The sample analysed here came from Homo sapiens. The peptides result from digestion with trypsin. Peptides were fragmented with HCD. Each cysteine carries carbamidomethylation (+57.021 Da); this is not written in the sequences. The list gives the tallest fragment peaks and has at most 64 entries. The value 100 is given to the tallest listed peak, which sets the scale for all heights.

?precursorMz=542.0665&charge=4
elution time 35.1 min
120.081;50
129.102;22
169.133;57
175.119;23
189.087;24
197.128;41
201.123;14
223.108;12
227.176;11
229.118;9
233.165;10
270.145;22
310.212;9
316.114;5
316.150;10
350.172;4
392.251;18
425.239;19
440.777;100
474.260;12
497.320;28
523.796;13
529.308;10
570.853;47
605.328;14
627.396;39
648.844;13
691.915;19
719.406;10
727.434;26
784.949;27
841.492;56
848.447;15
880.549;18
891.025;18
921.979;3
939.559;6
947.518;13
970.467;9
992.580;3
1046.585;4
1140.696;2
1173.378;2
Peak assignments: 175.119: y1, 392.251: y6^2, 880.549: y7, 440.777: y7^2, 497.320: y8^2, 1140.696: y9, 570.853: y9^2, 627.396: y10^2, 691.915: y11^2, 727.434: y12^2, 784.949: y13^2, 841.492: y14^2, 891.025: y15^2, 939.559: y16^2, 189.087: b2, 270.145: b3-18, 169.133: int. VP-28, 197.128: int. VP, 201.123: int. LD-28, 229.118: int. LD, 310.212: int. PVL, 316.114: int. DAE, 425.239: int. PVLD, 120.081: imm F
Rank 1: TSVPVLDAELFIPPKINRR (confident)
Modified residues: none
Chemical formula: C99H165N27O27
Calculated monoisotopic mass: 2164.2368 Da
Mass error: +0.0 ppm
Share of listed intensity explained: 78%
Backbone bonds with an ion: 13 of 18
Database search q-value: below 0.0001
From protein: Elongator complex protein 1 (ELP1, O95163)
Protein positions: 1305-1323
Precursor neutral mass: 2164.237 Da
Residues whose order the peaks leave open: T1-S2, P14-R18